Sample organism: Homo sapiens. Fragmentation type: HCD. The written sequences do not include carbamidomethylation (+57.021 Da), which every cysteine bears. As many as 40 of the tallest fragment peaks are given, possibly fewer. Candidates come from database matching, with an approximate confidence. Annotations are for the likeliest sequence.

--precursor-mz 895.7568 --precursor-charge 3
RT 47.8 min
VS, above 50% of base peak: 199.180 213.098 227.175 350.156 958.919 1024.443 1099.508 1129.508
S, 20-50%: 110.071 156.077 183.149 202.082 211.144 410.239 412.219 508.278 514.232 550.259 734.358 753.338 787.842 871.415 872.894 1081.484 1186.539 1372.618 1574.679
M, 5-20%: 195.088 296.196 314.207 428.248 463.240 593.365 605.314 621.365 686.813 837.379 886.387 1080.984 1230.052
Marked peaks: [(199.18, "a2"), (958.92, "y18(2+)"), (227.18, "b2"), (1099.51, "y10"), (1129.51, "y21(2+)"), (1024.44, "y19(2+)"), (350.16, "y3"), (213.10, "y2"), (1186.54, "y11"), (156.08, "y1"), (1574.68, "y14"), (183.15, "internal PL-CO"), (211.14, "internal PL"), (508.28, "b5-NH3"), (1372.62, "y12"), (1081.48, "y20(2+) isotope"), (787.84, "y14(2+)"), (110.07, "immonium H"), (872.89, "y16(2+)"), (550.26, "y10(2+)"), (202.08, "internal SN"), (514.23, "internal PLMGD"), (871.42, "y8"), (410.24, "b4-H2O"), (734.36, "y7"), (412.22, "internal LSNP"), (1230.05, "y23(2+)"), (605.31, "y6"), (686.81, "y12(2+)"), (621.37, "b6-NH3"), (314.21, "b3"), (1080.98, "y20(2+)"), (296.20, "b3-H2O"), (837.38, "y15(2+)"), (463.24, "y4"), (195.09, "y2-H2O"), (428.25, "b4")]
Hits:
- LLSNPLMGDAVSDWSPMHEAAIHGH | very strong
Modified residues: none | Chemical formula: C117H177N33O36S2 | Theoretical neutral mass: 2684.2475 Da | Backbone bonds with an ion: 19 of 24 | Species: Homo sapiens | Measured neutral mass: 2684.249 Da